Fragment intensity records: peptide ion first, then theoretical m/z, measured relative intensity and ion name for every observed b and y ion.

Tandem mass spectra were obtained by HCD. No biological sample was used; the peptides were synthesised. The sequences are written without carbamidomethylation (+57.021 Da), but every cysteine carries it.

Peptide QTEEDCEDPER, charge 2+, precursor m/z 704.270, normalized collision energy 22
175.119 ... 6.62% = y1,
230.114 ... 9.12% = b2,
401.214 ... 100.00% = y3,
488.199 ... 6.11% = b4,
516.241 ... 47.02% = y4,
525.196 ... 7.29% = y8(2+),
589.717 ... 8.19% = y9(2+),
645.284 ... 20.85% = y5,
805.315 ... 45.12% = y6,
920.341 ... 51.61% = y7,
1007.326 ... 17.26% = b8,
1049.384 ... 31.76% = y8,
1178.427 ... 29.39% = y9

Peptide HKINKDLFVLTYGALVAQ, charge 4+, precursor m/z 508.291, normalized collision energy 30
147.076 ... 100.00% = y1,
165.101 ... 0.84% = b4(3+),
218.114 ... 70.36% = y2,
247.148 ... 6.46% = b4(2+),
266.161 ... 12.57% = b2,
311.195 ... 1.65% = b5(2+),
317.182 ... 10.45% = y3,
365.882 ... 1.21% = b9(3+),
368.709 ... 1.39% = b6(2+),
379.245 ... 7.60% = b3,
425.251 ... 8.25% = b7(2+),
430.266 ... 6.67% = y4,
437.259 ... 5.49% = b11(3+),
493.288 ... 3.00% = b4,
498.785 ... 24.04% = b8(2+),
501.303 ... 2.07% = y5,
510.621 ... 3.54% = b13(3+),
548.319 ... 54.44% = b9(2+),
558.325 ... 6.13% = y6,
604.861 ... 27.98% = b10(2+),
621.383 ... 2.60% = b5,
655.385 ... 27.95% = b11(2+),
721.388 ... 4.76% = y7,
736.410 ... 4.00% = b6,
736.917 ... 4.37% = b12(2+),
765.427 ... 33.98% = b13(2+),
800.946 ... 53.03% = b14(2+),
849.494 ... 11.54% = b7,
857.488 ... 12.01% = b15(2+),
996.562 ... 6.16% = b8,
1095.631 ... 4.72% = b9,
1208.715 ... 2.06% = b10

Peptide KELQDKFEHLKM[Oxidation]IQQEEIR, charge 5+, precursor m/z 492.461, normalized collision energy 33
175.119 ... 68.80% = y1,
258.145 ... 3.70% = b2,
288.203 ... 100.00% = y2,
337.677 ... 1.05% = y5(2+),
371.229 ... 5.81% = b3,
385.865 ... 4.00% = b9(3+),
401.706 ... 1.69% = y6(2+),
417.246 ... 85.06% = y3,
423.559 ... 2.05% = b10(3+),
445.243 ... 3.96% = b7(2+),
466.258 ... 9.92% = b11(3+),
499.287 ... 1.79% = b4,
509.764 ... 5.21% = b8(2+),
515.269 ... 9.25% = b12(3+),
546.288 ... 72.75% = y4,
552.964 ... 17.99% = b13(3+),
578.293 ... 18.27% = b9(2+),
595.650 ... 6.51% = b14(3+),
595.814 ... 2.82% = y9(2+),
614.314 ... 8.50% = b5,
634.835 ... 18.02% = b10(2+),
638.336 ... 3.42% = b15(3+),
674.347 ... 43.16% = y5,
698.883 ... 9.14% = b11(2+),
724.365 ... 4.35% = b17(3+),
742.409 ... 2.41% = b6,
772.401 ... 3.26% = b12(2+),
802.405 ... 3.17% = y6